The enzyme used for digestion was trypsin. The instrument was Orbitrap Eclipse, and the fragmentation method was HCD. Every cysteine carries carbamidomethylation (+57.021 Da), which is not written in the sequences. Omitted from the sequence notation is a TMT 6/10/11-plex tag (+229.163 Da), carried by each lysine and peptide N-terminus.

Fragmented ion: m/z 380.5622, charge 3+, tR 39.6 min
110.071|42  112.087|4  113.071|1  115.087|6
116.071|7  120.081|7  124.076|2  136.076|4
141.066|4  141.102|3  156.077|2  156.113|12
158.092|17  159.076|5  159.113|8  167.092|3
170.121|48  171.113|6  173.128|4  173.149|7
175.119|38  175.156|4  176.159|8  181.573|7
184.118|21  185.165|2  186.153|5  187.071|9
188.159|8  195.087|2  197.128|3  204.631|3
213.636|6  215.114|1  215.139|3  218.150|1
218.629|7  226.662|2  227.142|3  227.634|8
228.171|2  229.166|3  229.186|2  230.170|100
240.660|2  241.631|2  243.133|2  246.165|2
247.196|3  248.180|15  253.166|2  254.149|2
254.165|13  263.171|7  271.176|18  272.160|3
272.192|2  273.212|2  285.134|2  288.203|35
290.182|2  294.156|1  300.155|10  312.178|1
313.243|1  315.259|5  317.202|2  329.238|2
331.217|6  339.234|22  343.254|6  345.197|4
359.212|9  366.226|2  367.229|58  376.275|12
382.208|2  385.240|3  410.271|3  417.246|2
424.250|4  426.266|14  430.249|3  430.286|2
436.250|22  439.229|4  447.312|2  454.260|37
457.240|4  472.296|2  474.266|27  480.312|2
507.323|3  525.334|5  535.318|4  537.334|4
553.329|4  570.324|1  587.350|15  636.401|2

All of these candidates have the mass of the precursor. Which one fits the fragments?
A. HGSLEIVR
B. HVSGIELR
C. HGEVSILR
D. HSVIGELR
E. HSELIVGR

D; HSVIGELR. The number of matched b and y ions is 4 for A, 7 for B, 5 for C, 10 for D and 5 for E.

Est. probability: 0.99
Peak annotations:
175.119,y1
288.203,y2
417.246,y3
474.266,y4
587.350,y5
367.229,b1
184.118,b1 2+
454.260,b2
227.634,b2 2+
553.329,b3
158.092,y1-NH3
271.176,y2-NH3
457.240,y4-NH3
570.324,y5-NH3
436.250,b2-H2O
218.629,b2-H2O 2+
535.318,b3-H2O
339.234,a1
426.266,a2
525.334,a3
159.076,int. GE-CO
171.113,int. IG
187.071,int. GE
215.139,int. EL-CO
243.133,int. EL
300.155,int. IGE
110.071,imm. H
112.087,imm. R-NH3
230.170,cleaved tag